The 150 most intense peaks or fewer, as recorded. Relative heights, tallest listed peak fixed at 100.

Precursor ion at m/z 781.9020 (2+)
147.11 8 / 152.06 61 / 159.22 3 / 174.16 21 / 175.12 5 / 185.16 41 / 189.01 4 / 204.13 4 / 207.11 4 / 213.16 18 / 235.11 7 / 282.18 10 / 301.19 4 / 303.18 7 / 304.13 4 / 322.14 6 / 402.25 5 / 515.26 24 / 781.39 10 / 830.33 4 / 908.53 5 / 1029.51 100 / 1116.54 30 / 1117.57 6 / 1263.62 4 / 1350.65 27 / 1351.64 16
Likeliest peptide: LVSFSPC[+57.0215]LEQVQR
How sure: 0.99
Elemental formula: C68H111N19O21S
Mass error: -1.8 ppm
Intensity explained: 67%
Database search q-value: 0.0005
Source protein: tRNA (adenine(58)-N(1))-methyltransferase catalytic subunit TRMT61A (CELE_W02A11.1, G5EGR8)
Species: Caenorhabditis elegans
Observed mass: 1561.789 Da
Assignments:
  1029.51 y8
  185.16 a2
  1116.54 y9
  1350.65 y11
  515.26 y8 2+
  213.16 b2
  282.18 b3-H2O
  303.18 y2
  235.11 internal-SF
  322.14 internal-SFS
  402.25 y3
  175.12 y1
  1263.62 y10
  207.11 internal-SF-CO
  304.13 internal-SFS-H2O

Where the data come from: Sample: Caenorhabditis elegans. Sample conditions: material: whole worm lysate, RNA bait pulldown; time: gravid adult; medium: NGM plates with E. coli HB101. Cleavage enzyme: trypsin. Spectra were acquired on Q Exactive. These are deconvoluted peaks, so an ion of higher charge, the precursor included, can appear at its 1+ m/z.